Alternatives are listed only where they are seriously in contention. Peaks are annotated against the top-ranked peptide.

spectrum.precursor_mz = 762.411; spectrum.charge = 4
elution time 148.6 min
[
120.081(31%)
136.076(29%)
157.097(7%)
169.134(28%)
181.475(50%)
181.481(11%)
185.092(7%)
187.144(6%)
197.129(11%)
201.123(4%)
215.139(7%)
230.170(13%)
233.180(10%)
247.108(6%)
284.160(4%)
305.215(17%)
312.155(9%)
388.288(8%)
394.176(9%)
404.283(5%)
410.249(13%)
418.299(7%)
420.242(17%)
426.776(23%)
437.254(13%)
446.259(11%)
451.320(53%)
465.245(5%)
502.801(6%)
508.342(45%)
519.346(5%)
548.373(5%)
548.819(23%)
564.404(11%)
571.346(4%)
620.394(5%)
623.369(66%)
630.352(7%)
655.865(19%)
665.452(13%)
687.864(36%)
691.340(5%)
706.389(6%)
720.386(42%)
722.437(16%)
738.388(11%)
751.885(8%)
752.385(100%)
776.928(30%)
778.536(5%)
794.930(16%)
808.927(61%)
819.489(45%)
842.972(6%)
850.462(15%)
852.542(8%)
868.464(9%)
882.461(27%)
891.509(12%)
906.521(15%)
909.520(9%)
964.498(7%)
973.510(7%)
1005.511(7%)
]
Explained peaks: imm. F 120.081; imm. Y 136.076; int(SP-CO) 157.097; int(PV-CO) 169.134; int(SP) 185.092; int(TL-CO) 187.144; int(PV) 197.129; int(LS) 201.123; int(TL) 215.139; int(SPV) 284.160; intact tag 305.215; int(PVD) 312.155; y5 2+ 410.249; b1 420.242; b2 2+ 426.776; y1 451.320; y2 508.342; b4 2+ 548.819; y3 623.369; b5 2+ 630.352; b6 2+ 687.864; y4 722.437; b7 2+ 752.385; b8 2+ 808.927; y5 819.489; b2 852.542; b9 2+ 882.461; y6 906.521; b11-H2O 2+ 1005.511
Call: (+304.21)-DK(+304.21)PM(+15.99)YDEIFYTLSPVDGK(+304.21) (prob. 99%)
Modifications: a TMTpro tag on the N-terminus, a TMTpro tag on K2, oxidation on M4 and a TMTpro tag on K18 | Molecular formula: C121[13C]21H219N23[15N]6O41S | Calculated mass: 3045.6191 Da | Intensity explained: 64% | Bonds covered: 14 of 17 | Neutral mass: 3045.615 Da | Stretches of unproven order: P3-M4, Y10-L12

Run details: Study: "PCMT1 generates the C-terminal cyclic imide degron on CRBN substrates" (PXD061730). Species listed for the study: Homo sapiens and Mus musculus. Sample details: run type: fraction series; material: hippocampus; tmt channels: wild type and Crbn knockout mice (4 each); fraction: 14. Digest: trypsin. Instrument = Orbitrap Eclipse; fragmentation = HCD.